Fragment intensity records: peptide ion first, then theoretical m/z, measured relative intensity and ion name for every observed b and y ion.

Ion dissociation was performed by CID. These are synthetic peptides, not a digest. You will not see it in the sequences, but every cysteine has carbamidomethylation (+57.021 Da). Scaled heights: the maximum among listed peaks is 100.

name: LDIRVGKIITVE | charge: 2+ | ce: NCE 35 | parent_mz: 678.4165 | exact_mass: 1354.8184
 ProductMz     Int. % Annotation
  348.1765        1.0         y3
  448.2898        2.0      b8 2+
  461.2606        1.0         y4
  498.3035        4.0         b4
  504.8318        2.0      b9 2+
  555.3557        7.0     b10 2+
  564.3610      100.0     y10 2+
  574.3447        1.0         y5
  597.3719        3.0         b5
  604.8899       12.0     b11 2+
  621.8745        6.0     y11 2+
  654.3933        5.0         b6
  759.4611        1.0         y7
  782.4883        4.0         b7
  858.5295        1.0         y8
  895.5724        5.0         b8
 1008.6564        9.0         b9
 1109.7041        1.0        b10
$$$$

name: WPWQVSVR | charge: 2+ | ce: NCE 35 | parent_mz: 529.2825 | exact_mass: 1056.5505
 ProductMz     Int. % Annotation
  175.1190        7.0         y1
  274.1874        7.0         y2
  284.1393       16.0         b2
  294.6768       14.0      y5 2+
  361.2194       53.0         y3
  387.7165       19.0      y6 2+
  436.2429      100.0      y7 2+
  460.2878       67.0         y4
  470.2187       15.0         b3
  588.3464       99.0         y5
  598.2772        4.0         b4
  697.3456        5.0         b5
  774.4257       73.0         y6
  784.3777        2.0         b6
  871.4785       45.0         y7
  883.4461        2.0         b7
$$$$

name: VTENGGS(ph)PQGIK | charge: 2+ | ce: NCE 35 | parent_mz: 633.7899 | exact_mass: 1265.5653
 ProductMz     Int. % Annotation
  201.1234        2.0         b2
  317.2183        6.0         y3
  444.2089        2.0         b4
  533.7319       11.0     y10 2+
  542.3297        8.0         y5
  558.2518        2.0         b6
  584.2557      100.0     y11 2+
  709.3280        2.0         y6
  725.2502        2.0         b7
  766.3495        4.0         y7
  823.3710        6.0         y8
  937.4139        6.0         y9
  950.3615        2.0         b9
 1066.4564        2.0        y10
 1120.4670        3.0        b11
$$$$